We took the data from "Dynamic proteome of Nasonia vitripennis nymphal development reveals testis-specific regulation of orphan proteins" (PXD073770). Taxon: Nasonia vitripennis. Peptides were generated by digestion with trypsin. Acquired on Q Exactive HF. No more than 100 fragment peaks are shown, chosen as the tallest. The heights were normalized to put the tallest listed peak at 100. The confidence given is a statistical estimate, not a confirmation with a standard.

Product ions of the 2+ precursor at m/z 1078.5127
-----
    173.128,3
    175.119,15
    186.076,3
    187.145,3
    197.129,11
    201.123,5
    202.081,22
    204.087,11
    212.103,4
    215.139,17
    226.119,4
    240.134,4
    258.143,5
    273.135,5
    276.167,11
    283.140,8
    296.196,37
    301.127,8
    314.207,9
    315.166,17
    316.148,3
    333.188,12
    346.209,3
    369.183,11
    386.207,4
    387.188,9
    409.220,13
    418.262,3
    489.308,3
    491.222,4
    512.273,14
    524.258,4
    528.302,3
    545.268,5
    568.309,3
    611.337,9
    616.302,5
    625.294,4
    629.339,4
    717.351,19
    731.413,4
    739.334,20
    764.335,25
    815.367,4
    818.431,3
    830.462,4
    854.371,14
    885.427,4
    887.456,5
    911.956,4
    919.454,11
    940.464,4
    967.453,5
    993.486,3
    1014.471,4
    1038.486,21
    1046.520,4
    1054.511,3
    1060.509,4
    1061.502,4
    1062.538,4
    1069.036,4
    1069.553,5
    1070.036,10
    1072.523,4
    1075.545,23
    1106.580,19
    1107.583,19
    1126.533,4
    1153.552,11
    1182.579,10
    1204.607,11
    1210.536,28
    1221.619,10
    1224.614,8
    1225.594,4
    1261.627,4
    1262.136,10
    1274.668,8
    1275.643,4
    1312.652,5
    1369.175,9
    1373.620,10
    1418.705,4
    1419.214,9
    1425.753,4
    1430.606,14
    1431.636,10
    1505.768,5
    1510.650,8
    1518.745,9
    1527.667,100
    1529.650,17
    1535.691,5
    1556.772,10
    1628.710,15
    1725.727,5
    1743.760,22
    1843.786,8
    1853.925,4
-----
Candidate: LTVVDTPGYGDAIDNTDSFR - firm
Theoretical neutral mass: 2155.0069 Da
Bonds covered: 15 of 19
Protein match: Septin (100114230, A0A7M7M2C1)
Residues the ladder does not order: L1-T2, G10-D11, T16-D17, S18-F19
Labelled peaks:
  175.119 y1 +R
  409.220 y3 +SF
  625.294 y5 +TD
  739.334 y6 +N
  854.371 y7 +D
  967.453 y8 +I
  1038.486 y9 +A
  1210.536 y11 +GD
  1373.620 y12 +Y
  1430.606 y13 +G
  1527.667 y14 +P
  764.335 y14^2
  1628.710 y15 +T
  1743.760 y16 +D
  215.139 b2 +LT
  314.207 b3 +V
  528.302 b5 +VD
  629.339 b6 +T
  1510.650 y14-NH3
  1725.727 y16-H2O
  197.129 b2-H2O
  296.196 b3-H2O
  611.337 b6-H2O
  187.145 a2
  173.128 int TV-CO
  201.123 int TV
  316.148 int VDT